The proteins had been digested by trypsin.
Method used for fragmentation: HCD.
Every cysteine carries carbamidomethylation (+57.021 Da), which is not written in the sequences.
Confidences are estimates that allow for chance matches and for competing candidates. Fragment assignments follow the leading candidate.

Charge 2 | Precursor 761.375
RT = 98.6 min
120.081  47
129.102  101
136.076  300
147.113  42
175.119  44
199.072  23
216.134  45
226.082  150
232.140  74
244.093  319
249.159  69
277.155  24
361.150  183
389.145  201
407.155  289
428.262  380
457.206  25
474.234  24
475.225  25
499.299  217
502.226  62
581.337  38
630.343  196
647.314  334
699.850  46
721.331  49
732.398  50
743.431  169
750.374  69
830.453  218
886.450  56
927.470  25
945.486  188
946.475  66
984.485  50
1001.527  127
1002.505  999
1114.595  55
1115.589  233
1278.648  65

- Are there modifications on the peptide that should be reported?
  Reportable modification: yes; deamidation on N6.

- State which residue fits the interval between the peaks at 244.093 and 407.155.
  Between the peaks lies a gap of 163.062, matching tyrosine (Y), for which the residue mass is 163.063.

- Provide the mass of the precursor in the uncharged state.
  A neutral mass of 1520.735 Da follows from (m/z − 1.00728) × 2.

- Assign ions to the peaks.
  Y immonium: 136.076
y1: 175.119
b2-H2O: 226.082
y2: 232.140
b2: 244.093
internal YL-CO: 249.159
internal YL: 277.155
b3-H2O: 389.145
b3: 407.155
y4: 428.262
y5: 499.299
b4-H2O: 502.226
y6: 630.343
y7: 743.431
y8: 830.453
y9-H2O: 927.470
y9: 945.486
y10-H2O: 984.485
y10: 1002.505
y11: 1115.589
y12: 1278.648

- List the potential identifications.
  ENYLGN[Deamidated]SLMAPVGR
Conf.: 0.99

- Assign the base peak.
  m/z 1002.505 is due to y10, that is, the last 10 residues (GNSLMAPVGR), charge 1+.

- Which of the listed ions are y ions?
  y1, y2, y4, y5, y6, y7, y8, y9, y10, y11 and y12.

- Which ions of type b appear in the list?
  b2 and b3.

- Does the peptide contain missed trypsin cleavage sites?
  The peptide contains none.